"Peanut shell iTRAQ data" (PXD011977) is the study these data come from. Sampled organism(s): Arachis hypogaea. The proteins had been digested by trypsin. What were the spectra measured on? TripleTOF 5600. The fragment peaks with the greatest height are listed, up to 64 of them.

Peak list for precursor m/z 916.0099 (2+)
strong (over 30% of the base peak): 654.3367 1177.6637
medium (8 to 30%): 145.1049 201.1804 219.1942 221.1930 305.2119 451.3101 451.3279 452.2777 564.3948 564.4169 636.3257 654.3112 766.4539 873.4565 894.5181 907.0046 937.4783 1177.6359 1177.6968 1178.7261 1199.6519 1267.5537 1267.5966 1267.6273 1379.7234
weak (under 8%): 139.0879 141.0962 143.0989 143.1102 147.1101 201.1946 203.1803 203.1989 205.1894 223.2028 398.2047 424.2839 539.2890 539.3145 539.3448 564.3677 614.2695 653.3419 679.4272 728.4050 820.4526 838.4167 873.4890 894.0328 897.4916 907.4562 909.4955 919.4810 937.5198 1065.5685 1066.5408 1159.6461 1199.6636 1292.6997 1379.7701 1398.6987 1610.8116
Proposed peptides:
1. [iTRAQ8plex]-FSDPSVQSDIK[iTRAQ8plex] (99%)
Calculated mass: 1829.9985 Da | Precursor error: +3.7 ppm | Explained intensity: 54% | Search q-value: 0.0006 | Protein: Heat shock cognate 70 kDa protein (Ahy_B06g081994, A0A444YMG7) | Position in protein: 34-44
Labelled peaks:
305.2119 → intact tag
424.2839 → a(1)+
451.3101 → y(1)+
452.2777 → b(1)+
539.3145 → b(2)+
564.3948 → y(2)+
614.2695 → int. PSVQSD
636.3257 → b(3)-H2O+
654.3367 → b(3)+
679.4272 → y(3)+
766.4539 → y(4)+
838.4167 → b(5)+
894.5181 → y(5)+
907.0046 → parent-H2O++
909.4955 → a(6)+
919.4810 → b(6)-H2O+
937.4783 → b(6)+
1065.5685 → b(7)+
1159.6461 → y(8)-H2O+
1177.6637 → y(8)+
1267.5966 → b(9)+
1292.6997 → y(9)+
1379.7234 → y(10)+